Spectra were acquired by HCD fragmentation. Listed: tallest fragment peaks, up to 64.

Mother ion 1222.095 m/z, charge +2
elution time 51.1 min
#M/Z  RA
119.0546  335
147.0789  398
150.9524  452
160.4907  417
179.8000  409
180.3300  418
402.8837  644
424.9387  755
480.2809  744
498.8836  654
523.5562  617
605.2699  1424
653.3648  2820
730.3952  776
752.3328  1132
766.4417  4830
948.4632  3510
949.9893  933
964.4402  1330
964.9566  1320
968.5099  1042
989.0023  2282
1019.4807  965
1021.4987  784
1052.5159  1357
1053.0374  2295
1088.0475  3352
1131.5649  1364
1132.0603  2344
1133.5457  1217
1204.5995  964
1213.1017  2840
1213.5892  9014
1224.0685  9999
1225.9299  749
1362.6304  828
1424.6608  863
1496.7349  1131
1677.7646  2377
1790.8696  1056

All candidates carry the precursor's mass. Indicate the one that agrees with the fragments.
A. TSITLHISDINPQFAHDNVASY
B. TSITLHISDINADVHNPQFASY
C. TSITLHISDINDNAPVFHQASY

Answer: C, TSITLHISDINDNAPVFHQASY. A count of matched b and y ions gives 10 for A, 10 for B and 15 for C.

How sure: 99%
Fragment ions: 605.27 is y5; 752.33 is y6 +F; 948.46 is y8 +PV; 1019.48 is y9 +A; 1133.55 is y10 +N; 1362.63 is y12 +ND; 1677.76 is y15 +SDI; 1790.87 is y16 +I; 964.44 is y17^2+ +H; 653.36 is b6; 766.44 is b7 +I; 968.51 is b9 +SD; 1052.52 is b19^2+; 1088.05 is b20^2+ +A; 1131.56 is b21^2+ +S; 1213.10 is precursor-H2O^2+; 1213.59 is precursor-NH3^2+; 1132.06 is b21^2+ isotope